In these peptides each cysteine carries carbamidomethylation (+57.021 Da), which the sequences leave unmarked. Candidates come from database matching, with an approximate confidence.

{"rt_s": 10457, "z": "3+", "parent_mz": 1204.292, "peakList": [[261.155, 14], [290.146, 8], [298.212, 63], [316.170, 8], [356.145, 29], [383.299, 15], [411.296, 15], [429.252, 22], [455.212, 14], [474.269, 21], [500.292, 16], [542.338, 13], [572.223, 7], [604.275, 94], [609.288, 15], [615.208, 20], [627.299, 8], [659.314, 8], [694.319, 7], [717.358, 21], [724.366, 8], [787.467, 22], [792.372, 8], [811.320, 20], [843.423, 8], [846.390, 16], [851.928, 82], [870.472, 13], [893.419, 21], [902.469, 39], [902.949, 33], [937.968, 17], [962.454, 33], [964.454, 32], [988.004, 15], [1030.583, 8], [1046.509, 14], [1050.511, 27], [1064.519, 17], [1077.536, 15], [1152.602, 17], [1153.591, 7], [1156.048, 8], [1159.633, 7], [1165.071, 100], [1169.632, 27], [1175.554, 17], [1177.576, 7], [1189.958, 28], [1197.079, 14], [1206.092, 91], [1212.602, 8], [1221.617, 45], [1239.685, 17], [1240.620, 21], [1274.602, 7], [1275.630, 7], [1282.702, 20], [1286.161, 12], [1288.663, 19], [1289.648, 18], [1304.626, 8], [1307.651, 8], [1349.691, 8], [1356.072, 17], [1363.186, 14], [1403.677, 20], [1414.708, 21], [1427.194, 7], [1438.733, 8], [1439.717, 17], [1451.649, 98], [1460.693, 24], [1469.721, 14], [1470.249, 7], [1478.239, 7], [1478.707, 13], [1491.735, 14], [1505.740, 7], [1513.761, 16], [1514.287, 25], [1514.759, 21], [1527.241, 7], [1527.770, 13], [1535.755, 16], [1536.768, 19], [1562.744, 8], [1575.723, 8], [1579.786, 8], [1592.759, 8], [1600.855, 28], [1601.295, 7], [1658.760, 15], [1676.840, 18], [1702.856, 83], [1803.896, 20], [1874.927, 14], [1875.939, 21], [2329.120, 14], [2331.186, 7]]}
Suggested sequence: LLALMAQEQK[+43.0058]LPEEVATPTTDEEKDSLIAIDR
Confidence: highly likely, 95%
Alternatives: none close
Modified residues: carbamylation on K10
Intensity explained: 38%
Cleavages seen: 15 of 31
Protein: DNA-directed RNA polymerase I subunit RPA1 (POLR1A, O95602)
Protein's organism: Homo sapiens
Precursor neutral mass: 3609.854 Da
Order not shown by the fragments: L1-A3, A6-E8, Q9-K10, P12-V15, P18-D21, K24-D25, S26-I28, A29-I30, D31-R32
Peak assignments:
290.146	y2+
474.269	y4+
787.467	y7+
1030.583	y9+
1159.633	y10+
1288.663	y11+
1702.856	y15+
851.928	y15++
1803.896	y16+
1874.927	y17+
937.968	y17++
2329.120	y21+
1165.071	y21++
1221.617	y22++
298.212	b3+
411.296	b4+
542.338	b5+
870.472	b8+
1169.632	b10+
1282.702	b11+
843.423	y15-NH3++
1212.602	y22-H2O++
1427.194	y25-NH3++
1152.602	b10-NH3+
1153.591	b21-NH3++
383.299	a4+
316.170	internal-ALM
356.145	internal-PEE
429.252	internal-LALM
455.212	internal-PEEV
627.299	internal-PEEVAT
1875.939	y17+ iso1

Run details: Biological source: Homo sapiens. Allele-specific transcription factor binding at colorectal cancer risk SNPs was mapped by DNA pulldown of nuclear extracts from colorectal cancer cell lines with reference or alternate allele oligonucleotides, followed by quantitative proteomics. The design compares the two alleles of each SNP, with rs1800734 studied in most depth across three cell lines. Sample details: strain: LoVo. The sample was digested using trypsin. The fragmentation method was HCD.